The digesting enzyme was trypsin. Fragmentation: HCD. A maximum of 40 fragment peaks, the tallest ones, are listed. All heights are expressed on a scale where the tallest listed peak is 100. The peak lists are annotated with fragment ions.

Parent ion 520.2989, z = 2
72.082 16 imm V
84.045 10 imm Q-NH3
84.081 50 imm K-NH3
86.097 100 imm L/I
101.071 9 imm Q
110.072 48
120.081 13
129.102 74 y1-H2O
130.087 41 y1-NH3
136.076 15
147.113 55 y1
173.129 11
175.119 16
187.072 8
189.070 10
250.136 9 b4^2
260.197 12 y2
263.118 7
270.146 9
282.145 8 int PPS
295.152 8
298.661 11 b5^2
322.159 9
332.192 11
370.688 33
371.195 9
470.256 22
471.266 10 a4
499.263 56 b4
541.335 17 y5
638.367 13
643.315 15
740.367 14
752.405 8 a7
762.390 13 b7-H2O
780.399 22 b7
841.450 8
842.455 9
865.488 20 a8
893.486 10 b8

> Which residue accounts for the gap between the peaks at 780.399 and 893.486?
Measured gap 113.087 versus residue mass 113.084: a match to leucine or isoleucine (L/I).

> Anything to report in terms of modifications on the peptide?
None.

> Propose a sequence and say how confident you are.
RDVQPPSIK, 0.99